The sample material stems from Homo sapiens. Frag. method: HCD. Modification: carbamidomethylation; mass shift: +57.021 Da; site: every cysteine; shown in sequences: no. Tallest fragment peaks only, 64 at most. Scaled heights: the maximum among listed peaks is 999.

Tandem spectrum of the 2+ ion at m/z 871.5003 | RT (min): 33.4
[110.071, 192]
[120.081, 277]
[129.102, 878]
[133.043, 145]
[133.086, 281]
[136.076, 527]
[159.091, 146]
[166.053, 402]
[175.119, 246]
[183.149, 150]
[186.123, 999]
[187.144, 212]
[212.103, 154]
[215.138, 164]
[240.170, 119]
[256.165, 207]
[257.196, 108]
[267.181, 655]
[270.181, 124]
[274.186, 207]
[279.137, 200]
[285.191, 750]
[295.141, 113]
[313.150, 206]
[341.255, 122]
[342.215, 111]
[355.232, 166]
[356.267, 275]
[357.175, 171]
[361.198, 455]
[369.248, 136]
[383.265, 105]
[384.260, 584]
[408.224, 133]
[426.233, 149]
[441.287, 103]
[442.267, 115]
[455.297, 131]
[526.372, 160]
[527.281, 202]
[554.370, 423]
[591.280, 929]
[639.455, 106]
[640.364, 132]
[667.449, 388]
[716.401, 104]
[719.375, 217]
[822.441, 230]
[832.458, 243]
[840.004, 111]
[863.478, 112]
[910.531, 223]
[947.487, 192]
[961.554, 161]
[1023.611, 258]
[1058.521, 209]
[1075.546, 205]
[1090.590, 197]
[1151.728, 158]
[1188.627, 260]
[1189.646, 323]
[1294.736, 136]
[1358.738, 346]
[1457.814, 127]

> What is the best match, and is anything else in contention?
GKVVGLIQDLKPNTIM[Oxidation]
Certainty: 99%

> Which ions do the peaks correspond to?
166.053 → y1
186.123 → b2
212.103 → int PN
215.138 → y2-CH4SO
256.165 → int VVG
257.196 → a3
267.181 → b3-H2O
270.181 → int VGL
279.137 → y2
285.191 → b3
295.141 → int PNT-H2O
313.150 → int PNT
355.232 → int LIQ
356.267 → a4
357.175 → int IQD
369.248 → int VVGL
383.265 → int VGLI
384.260 → b4
426.233 → int PNTI
526.372 → a6
527.281 → y5-CH4SO
554.370 → b6
591.280 → y5
639.455 → a7
667.449 → b7
719.375 → y6
832.458 → y7
910.531 → b9
947.487 → y8
1023.611 → b10
1058.521 → y9-NH3
1075.546 → y9
1188.627 → y10
1294.736 → y12-CH4SO
1358.738 → y12
1457.814 → y13

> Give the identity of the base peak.
Peak m/z 186.123 -> b2: the first 2 residues (GK), charge 1+.